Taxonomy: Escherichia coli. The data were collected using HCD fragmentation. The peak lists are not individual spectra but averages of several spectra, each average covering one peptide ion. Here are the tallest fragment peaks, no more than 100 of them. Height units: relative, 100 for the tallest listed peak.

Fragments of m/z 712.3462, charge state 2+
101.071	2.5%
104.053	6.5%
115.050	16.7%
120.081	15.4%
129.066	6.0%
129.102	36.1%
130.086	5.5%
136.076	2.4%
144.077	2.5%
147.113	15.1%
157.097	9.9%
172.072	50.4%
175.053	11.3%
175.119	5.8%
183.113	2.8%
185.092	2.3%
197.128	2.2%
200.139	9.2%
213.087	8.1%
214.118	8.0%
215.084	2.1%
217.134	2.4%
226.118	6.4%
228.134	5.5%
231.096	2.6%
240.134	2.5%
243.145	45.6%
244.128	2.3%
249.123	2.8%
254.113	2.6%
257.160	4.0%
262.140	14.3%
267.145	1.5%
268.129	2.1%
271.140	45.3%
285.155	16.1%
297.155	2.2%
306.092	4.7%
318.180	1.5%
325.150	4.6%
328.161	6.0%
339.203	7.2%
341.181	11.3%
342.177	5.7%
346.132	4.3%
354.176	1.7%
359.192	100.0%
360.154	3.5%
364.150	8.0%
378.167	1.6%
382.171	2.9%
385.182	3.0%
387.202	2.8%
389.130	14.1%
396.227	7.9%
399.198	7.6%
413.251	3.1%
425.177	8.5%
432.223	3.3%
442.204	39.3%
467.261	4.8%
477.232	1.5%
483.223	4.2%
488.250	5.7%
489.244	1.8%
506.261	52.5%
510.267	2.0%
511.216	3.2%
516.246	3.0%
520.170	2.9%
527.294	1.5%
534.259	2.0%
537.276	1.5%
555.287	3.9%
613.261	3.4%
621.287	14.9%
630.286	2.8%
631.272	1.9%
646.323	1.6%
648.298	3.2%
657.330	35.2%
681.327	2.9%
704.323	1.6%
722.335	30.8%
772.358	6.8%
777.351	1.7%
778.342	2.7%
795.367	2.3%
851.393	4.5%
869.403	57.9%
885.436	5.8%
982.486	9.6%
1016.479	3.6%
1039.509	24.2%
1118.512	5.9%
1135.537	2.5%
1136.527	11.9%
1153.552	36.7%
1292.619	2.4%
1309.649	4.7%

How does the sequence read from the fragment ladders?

The precursor is at m/z 712.3462, its charge is 2+, and its neutral mass is 1422.678 Da.

y ladder from the C-terminus, baseline water + proton = 19.018:
y1 147.113: +128.095 = K
y2 262.140: +115.027 = D
y3 359.192: +97.052 = P
y4 506.261: +147.069 = F
y5 621.287: +115.026 = D
y6 722.335: +101.048 = T
y7 869.403: +147.068 = F
y8 982.486: +113.083 = L/I
y9 1039.509: +57.023 = G
y10 1153.552: +114.043 = N
y ion 1309.649: +156.097 = possibly R, or G + V
Whole peptide (MH+) minus the last y ion: 114.04 = a gap consistent with N, or G + G

b series from the N-terminal end, starting value H+ (1.007):
b ion 115.050: +114.043 = a gap consistent with N, or G + G
b ion 172.072: +57.022 = G
b ion 271.140: +99.068 = V
b ion 385.182: +114.042 = N
b ion 442.204: +57.022 = G
b ion 555.287: +113.083 = L/I

From these steps alone: <gap 114.043>GVNGLFTDFPDK. Each L may be isoleucine.

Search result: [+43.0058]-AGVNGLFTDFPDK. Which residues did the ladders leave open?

[+43.0058]-A accounts for the 114.043 gap (calc. 114.043).
Total: 1422.678 Da calculated, 1422.678 Da from the precursor.

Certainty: 0.99
Ion assignments: b1+ at 115.050 | F immonium at 120.081 | y1-H2O+ at 129.102 | y1-NH3+ at 130.086 | a2+ at 144.077 | y1+ at 147.113 | int GV at 157.097 | b2+ at 172.072 | int PD-CO at 185.092 | int PD at 213.087 | int VN at 214.118 | a3+ at 243.145 | y2-H2O+ at 244.128 | int FT at 249.123 | y2+ at 262.140 | b3+ at 271.140 | int NGL at 285.155 | int GLF at 318.180 | int GVNG at 328.161 | y3-H2O+ at 341.181 | y3+ at 359.192 | int DFP at 360.154 | int FTD at 364.150 | b4+ at 385.182 | b5-NH3+ at 425.177 | int NGLF at 432.223 | b5+ at 442.204 | int LFTD at 477.232 | y4-H2O+ at 488.250 | y4+ at 506.261 | int FTDF at 511.216 | a6+ at 527.294 | b6-H2O+ at 537.276 | b6+ at 555.287 | y5+ at 621.287 | y12-H2O++ at 646.323 | y6-H2O+ at 704.323 | y6+ at 722.335 | y7-H2O+ at 851.393 | y7+ at 869.403 | y8+ at 982.486 | y9+ at 1039.509 | y10-H2O+ at 1135.537 | y10-NH3+ at 1136.527 | y10+ at 1153.552 | y12-NH3+ at 1292.619 | y12+ at 1309.649